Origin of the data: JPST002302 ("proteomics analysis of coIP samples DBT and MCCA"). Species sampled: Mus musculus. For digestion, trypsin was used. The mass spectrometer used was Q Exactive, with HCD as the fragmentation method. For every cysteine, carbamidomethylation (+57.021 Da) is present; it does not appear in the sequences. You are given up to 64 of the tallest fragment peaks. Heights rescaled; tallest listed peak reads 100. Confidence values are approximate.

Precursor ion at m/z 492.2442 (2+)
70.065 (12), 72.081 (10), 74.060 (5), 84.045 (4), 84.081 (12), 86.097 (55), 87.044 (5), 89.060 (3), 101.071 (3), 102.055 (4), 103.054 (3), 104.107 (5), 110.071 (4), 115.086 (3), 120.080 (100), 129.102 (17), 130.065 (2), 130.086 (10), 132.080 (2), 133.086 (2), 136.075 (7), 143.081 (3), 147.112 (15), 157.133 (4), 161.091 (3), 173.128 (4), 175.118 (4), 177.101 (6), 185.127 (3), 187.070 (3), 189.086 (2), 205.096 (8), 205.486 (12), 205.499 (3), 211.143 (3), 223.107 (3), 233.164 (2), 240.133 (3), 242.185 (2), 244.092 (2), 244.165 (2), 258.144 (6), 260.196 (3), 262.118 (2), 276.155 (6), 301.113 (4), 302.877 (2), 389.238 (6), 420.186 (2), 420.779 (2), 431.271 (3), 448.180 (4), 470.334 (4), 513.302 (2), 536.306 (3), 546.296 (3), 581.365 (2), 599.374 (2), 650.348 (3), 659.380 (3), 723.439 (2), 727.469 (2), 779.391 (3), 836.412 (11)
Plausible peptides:
1. FGQ(deam)NFLEK (prob. 95%)
2. FGQN(deam)FLEK (prob. 5%)
Modified residues: deamidation on Q3
Error: -2.2 ppm
Bond coverage: 7 of 7
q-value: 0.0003
Species: Mus musculus
Precursor neutral mass: 982.474 Da
Identified fragments (best match): imm F at 120.080, imm L/I at 86.097, y1-H2O at 129.102, y1 at 147.112, imm K-NH3 at 84.081, y7 at 836.412, y1-NH3 at 130.086, b2 at 205.096, y2-H2O at 258.144, y3 at 389.238, a2 at 177.101, y2 at 276.155, b4 at 448.180, imm E at 102.055, imm E-H2O at 84.045, internal-GQ(deam)N at 301.113, y6 at 779.391, y4 at 536.306, y5 at 650.348, internal-GQ(deam) at 187.070, a4 at 420.186, internal-NF at 262.118, internal-Q(deam)N at 244.092